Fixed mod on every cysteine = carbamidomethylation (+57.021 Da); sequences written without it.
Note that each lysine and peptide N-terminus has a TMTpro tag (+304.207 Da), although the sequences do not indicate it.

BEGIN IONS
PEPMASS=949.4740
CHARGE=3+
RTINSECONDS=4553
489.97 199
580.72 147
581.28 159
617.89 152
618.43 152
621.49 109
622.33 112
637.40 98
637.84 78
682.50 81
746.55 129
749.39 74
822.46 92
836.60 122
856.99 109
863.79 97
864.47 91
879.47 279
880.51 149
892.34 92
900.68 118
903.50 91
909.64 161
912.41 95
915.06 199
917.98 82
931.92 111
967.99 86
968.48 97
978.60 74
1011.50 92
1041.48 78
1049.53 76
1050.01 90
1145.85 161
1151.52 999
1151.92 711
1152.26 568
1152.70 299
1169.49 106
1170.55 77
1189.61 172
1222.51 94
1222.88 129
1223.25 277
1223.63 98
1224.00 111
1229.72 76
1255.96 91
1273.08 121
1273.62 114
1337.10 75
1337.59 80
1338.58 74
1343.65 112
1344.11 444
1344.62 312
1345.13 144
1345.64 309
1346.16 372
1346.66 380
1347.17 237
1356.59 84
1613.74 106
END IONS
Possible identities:
1. VKPGEDEQWQEYWMEQR 0.99
PTMs: only the fixed ones | Mass error: +0.4 ppm | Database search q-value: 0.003 | Taxon: Streptomyces formicae | Termini: one end was not made by the enzyme | Order not fixed by the main ion series: P3-E5, W13-E15
Ion assignments:
y5 749.39
y6 912.41
y7 1041.48
y8 1169.49
y12^2 864.47
y16^2 1222.51
b2 836.60
b6^2 617.89
b7^2 682.50
b8^2 746.55
b10^2 903.50
b11^2 968.48
b12^2 1050.01
b15^2 1273.08
b16^2 1337.10
y9-H2O 1337.59
b7-NH3 1346.66
y8 13C 1170.55

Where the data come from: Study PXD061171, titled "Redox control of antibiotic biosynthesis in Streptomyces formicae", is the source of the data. Organism of origin: Streptomyces formicae. The sample: material: whole-cell biomass; medium: SFM agar; time: 5 days growth. Protease: trypsin. Data were collected with CID fragmentation on Orbitrap Eclipse. Fragment tolerance: 0.5 m/z.